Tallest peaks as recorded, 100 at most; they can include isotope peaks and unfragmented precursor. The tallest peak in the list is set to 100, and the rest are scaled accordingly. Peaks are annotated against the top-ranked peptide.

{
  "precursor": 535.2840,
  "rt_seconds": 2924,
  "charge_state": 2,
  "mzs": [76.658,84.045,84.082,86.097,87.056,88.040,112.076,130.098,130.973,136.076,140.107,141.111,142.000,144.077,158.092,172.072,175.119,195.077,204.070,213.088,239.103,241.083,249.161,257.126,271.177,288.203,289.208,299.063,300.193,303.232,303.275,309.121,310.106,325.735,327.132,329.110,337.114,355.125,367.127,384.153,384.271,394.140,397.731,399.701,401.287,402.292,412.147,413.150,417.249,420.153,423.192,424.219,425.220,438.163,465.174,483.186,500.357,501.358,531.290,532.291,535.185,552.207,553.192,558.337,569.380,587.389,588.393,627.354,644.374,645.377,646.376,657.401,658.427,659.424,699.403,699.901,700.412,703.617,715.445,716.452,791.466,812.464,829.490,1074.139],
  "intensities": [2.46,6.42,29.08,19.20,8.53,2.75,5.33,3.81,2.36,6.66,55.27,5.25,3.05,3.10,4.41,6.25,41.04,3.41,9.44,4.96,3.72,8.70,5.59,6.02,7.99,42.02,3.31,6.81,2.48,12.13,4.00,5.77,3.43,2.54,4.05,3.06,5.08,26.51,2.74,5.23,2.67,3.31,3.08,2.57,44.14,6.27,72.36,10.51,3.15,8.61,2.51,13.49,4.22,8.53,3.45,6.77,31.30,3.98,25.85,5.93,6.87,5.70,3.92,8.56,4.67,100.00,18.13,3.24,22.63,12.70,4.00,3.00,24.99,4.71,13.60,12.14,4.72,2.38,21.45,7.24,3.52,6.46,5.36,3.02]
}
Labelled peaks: 175.119 y1, 288.203 y2, 401.287 y3, 500.357 y4, 587.389 y5, 658.427 y6, 715.445 y7, 829.490 y8, 241.083 b2, 355.125 b3, 412.147 b4, 483.186 b5, 158.092 y1-NH3, 271.177 y2-NH3, 569.380 y5-H2O, 812.464 y8-NH3, 337.114 b3-H2O, 394.140 b4-H2O, 465.174 b5-H2O, 552.207 b6-H2O, 553.192 b6-NH3, 84.045 a1, 213.088 a2, 327.132 a3, 384.153 a4, 144.077 internal NG-CO, 172.072 internal NG, 300.193 internal SVI, 86.097 immonium L/I, 87.056 immonium N, 289.208 y2 M+1, 402.292 y3 M+1, 413.150 b4 M+1, 501.358 y4 M+1, 588.393 y5 M+1, 716.452 y7 M+1
Match: (-17.03)-QENGASVILR
Probability correct: 99%
Modified residues: cyclisation to pyroglutamate on the N-terminus | Elemental formula: C45H76N14O16 | Theoretical neutral mass: 1068.5564 Da | Precursor mass error: -2.7 ppm | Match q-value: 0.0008 | Source protein: Elongation factor 1-delta (EEF1D, P29692) | Species: Homo sapiens | Neutral mass: 1068.553 Da | Order taken from the database: Q1-E2

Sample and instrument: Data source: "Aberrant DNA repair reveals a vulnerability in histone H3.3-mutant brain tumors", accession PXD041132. Species: Homo sapiens. Conditions of this sample: strain: U2OS; material: cells (histone gel bands from total extract). Proteolytic enzyme: trypsin. Instrument = Q Exactive HF; fragmentation = HCD.